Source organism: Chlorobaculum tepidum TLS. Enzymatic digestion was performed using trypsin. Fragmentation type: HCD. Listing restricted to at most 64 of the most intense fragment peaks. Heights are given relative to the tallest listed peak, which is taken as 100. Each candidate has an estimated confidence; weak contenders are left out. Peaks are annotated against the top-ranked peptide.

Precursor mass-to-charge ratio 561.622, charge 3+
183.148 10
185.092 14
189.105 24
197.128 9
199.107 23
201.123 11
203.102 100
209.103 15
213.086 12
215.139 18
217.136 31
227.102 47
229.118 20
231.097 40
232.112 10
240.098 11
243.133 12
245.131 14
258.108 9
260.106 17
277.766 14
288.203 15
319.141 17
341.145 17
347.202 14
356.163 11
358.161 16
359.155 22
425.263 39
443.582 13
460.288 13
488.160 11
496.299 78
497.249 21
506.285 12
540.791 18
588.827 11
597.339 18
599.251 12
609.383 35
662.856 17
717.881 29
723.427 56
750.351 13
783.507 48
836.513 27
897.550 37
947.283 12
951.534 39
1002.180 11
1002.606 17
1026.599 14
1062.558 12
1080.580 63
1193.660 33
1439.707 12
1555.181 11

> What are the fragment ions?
{"288.203": "y2 +IR", "425.263": "y3 +H", "496.299": "y4 +A", "609.383": "y5 +I", "723.427": "y6 +N", "836.513": "y7 +L", "951.534": "y8 +D", "1080.580": "y9 +E", "540.791": "y9^2+", "1193.660": "y10 +L", "597.339": "y10^2+", "662.856": "y11^2+ +M", "231.097": "b2 +TE", "359.155": "b3 +Q", "1062.558": "y9-H2O", "588.827": "y10-NH3^2+", "717.881": "y12-H2O^2+", "213.086": "b2-H2O", "341.145": "b3-H2O", "203.102": "a2", "201.123": "DL-CO internal", "209.103": "AH internal", "215.139": "LE-CO internal", "217.136": "ML-CO internal", "229.118": "DL internal", "232.112": "QM-CO internal", "240.098": "EQ-H2O internal", "243.133": "LE internal", "245.131": "ML internal", "258.108": "EQ internal", "260.106": "QM internal", "358.161": "LED internal"}

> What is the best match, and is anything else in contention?
TEQMLEDLNIAHIR, probability 99%

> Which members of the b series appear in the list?
b2 and b3.